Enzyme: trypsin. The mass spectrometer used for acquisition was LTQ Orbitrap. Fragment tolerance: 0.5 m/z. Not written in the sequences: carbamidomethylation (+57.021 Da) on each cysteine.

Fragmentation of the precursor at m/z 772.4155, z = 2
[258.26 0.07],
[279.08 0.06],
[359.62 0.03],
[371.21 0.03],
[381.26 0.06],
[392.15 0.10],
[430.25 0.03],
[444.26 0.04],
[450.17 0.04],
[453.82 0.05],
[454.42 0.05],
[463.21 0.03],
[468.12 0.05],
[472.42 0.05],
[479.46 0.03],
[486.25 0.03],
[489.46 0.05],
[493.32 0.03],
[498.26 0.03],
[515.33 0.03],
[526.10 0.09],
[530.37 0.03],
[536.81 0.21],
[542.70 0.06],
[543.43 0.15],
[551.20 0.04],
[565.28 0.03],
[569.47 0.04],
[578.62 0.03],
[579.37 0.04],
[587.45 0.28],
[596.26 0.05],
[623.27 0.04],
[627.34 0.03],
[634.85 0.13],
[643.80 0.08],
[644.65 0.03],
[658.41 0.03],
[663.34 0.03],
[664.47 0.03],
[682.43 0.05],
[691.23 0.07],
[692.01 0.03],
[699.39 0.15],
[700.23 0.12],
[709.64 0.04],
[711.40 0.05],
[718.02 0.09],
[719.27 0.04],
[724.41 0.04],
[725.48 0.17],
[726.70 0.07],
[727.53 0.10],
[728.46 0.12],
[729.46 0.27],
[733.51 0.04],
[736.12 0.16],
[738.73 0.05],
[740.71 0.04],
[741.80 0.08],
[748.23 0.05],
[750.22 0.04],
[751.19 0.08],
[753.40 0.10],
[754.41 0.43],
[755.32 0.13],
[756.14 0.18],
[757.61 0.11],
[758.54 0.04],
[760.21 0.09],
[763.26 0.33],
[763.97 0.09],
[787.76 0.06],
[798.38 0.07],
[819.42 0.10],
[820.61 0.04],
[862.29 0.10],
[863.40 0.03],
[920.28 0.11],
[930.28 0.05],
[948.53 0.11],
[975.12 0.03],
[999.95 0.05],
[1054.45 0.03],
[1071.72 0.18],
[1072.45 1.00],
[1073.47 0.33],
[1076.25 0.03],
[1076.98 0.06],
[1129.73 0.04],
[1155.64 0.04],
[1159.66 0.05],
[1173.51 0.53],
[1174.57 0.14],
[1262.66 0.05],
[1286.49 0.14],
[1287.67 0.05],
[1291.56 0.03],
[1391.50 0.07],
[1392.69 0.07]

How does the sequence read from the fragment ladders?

Neutral precursor mass: 1542.816 Da, from m/z 772.4155 at charge 2+.

y series read C-terminus first; origin at water plus a proton (19.018):
y 468.12: +449.10 = an unassigned stretch
y 596.26: +128.14 = K/Q
y 725.48: +129.22 = E
y 862.29: +136.81 = H
y 1072.45: +210.16 = a gap that may be L/I + P (this step gives no order)
y 1173.51: +101.06 = T
y 1286.49: +112.98 = L/I
End of the y ladder to MH+: 257.33 = a gap that may be A + W, or C(+57.02) + P, or E + K/Q, or R + T (this step gives no order)

From the N-terminus, the b series, with one proton (1.007) as its origin:
b 258.26: +257.25 = a gap that may be A + W, or C(+57.02) + P, or E + K/Q, or R + T (this step gives no order)
b 371.21: +112.95 = L/I
b 569.47: +198.26 = a gap that may be P + T, or V + V (this step gives no order)
b 682.43: +112.96 = L/I
b 819.42: +136.99 = H
b 948.53: +129.11 = E
b 1262.66: +314.13 = a gap that may be K/Q + W (this step gives no order)
b 1391.50: +128.84 = E
Final b -> MH+ less water: 134.31 = an unassigned stretch

Across the two ladders, b 569.47 to the complement of y 1072.45: 97.09 = P
Across the two ladders, b 1262.66 to the complement of y 468.12: 185.95 = W

From these steps alone: <gap 257.25>LTPLHE(K/Q)WE<gap 134.31>. L is written for L/I.

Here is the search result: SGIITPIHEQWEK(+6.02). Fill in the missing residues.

257.25 = SGI (calculated 257.138)
134.31 = K(+6.02) (calculated 134.115)
Total: 1542.814 Da calculated, 1542.816 Da from the precursor.

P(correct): 0.99
Ions assigned: {"258.26": "b3", "371.21": "b4", "444.26": "a5", "450.17": "y3-H2O", "468.12": "y3", "536.81": "y8(2+)", "551.20": "b6-H2O", "569.47": "b6", "587.45": "y9(2+)", "596.26": "y4", "634.85": "y10-H2O(2+)", "682.43": "b7", "725.48": "y5", "763.26": "p-H2O(2+)", "819.42": "b8", "820.61": "b8 isotope", "862.29": "y6", "863.40": "y6 isotope", "948.53": "b9", "1054.45": "y8-H2O", "1072.45": "y8", "1073.47": "y8 isotope", "1173.51": "y9", "1174.57": "y9 isotope", "1262.66": "b11", "1286.49": "y10", "1287.67": "y10 isotope", "1391.50": "b12", "1392.69": "b12 isotope"}